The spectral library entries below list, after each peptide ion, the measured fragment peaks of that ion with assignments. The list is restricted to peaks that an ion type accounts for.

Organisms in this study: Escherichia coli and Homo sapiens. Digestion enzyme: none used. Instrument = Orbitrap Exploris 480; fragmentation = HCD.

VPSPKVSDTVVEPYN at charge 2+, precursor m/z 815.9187
m=133.061 h=6 "y1+"
m=136.076 h=16 "imm Y"
m=169.133 h=3 "a2+"
m=226.155 h=4 "internal-PK"
m=233.129 h=45 "internal-PY-CO"
m=261.123 h=55 "internal-PY"
m=279.098 h=5 "y2-NH3+"
m=296.124 h=33 "y2+"
m=376.151 h=9 "y3-NH3+"
m=393.177 h=100 "y3+"
m=504.206 h=4 "y4-H2O+"
m=505.779 h=4 "b10++"
m=509.309 h=4 "b5+"
m=522.219 h=8 "y4+"
m=608.379 h=6 "b6+"
m=810.437 h=7 "b8+"
m=893.469 h=4 "b9-H2O+"
m=911.483 h=14 "b9+"
m=982.560 h=5 "a10+"
m=992.544 h=7 "b10-H2O+"
m=1010.552 h=34 "b10+"
m=1109.621 h=28 "b11+"
m=1220.655 h=8 "b12-H2O+"
m=1238.664 h=78 "b12+"
Conf.: confident

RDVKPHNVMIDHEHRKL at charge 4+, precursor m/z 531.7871
m=110.071 h=100 "imm H"
m=367.208 h=45 "b6++"
m=410.233 h=51 "y6++"
m=415.719 h=19 "b7-NH3++"
m=473.767 h=17 "b8++"
m=499.291 h=61 "b4+"
m=527.282 h=40 "parent-H2O++++"
m=527.531 h=46 "parent-NH3++++"
m=527.782 h=44 "parent-NH3++++ isotope"
m=539.286 h=22 "b9++"
m=553.358 h=55 "y4+"
m=589.811 h=19 "y9++"
m=595.827 h=14 "b10++"
m=639.348 h=17 "y10++"
m=653.340 h=79 "b11++"
m=682.400 h=33 "y5+"
m=696.362 h=28 "y11++"
m=819.469 h=14 "y6+"
Conf.: confident

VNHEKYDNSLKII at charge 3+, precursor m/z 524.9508
m=110.071 h=100 "imm H"
m=132.102 h=89 "y1+"
m=136.076 h=79 "imm Y"
m=186.124 h=35 "a2+"
m=214.118 h=29 "b2+"
m=245.186 h=51 "y2+"
m=351.178 h=33 "b3+"
m=480.222 h=37 "b4+"
m=491.928 h=27 "y12+++"
m=535.733 h=31 "b9-NH3++"
m=664.833 h=26 "b11++"
m=721.371 h=34 "b12++"
m=1183.546 h=29 "b10-NH3+"
m=1200.567 h=50 "b10+"
Conf.: confident

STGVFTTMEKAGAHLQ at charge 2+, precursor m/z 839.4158
m=110.071 h=39 "imm H"
m=120.081 h=31 "imm F"
m=147.077 h=15 "y1+"
m=189.087 h=22 "b2+"
m=228.098 h=79 "b3-H2O+"
m=246.109 h=52 "b3+"
m=260.161 h=23 "y2+"
m=317.182 h=74 "a4+"
m=345.177 h=52 "b4+"
m=397.220 h=29 "y3+"
m=525.279 h=23 "y5+"
m=596.315 h=32 "y6+"
m=667.333 h=32 "y12++"
m=709.841 h=21 "b14++"
m=724.412 h=35 "y7+"
m=745.378 h=20 "y14++"
m=830.410 h=22 "parent-H2O++"
m=853.452 h=38 "y8+"
m=984.495 h=56 "y9+"
m=1085.543 h=79 "y10+"
m=1186.589 h=97 "y11+"
m=1281.617 h=15 "b13+"
m=1333.658 h=100 "y12+"
Conf.: confident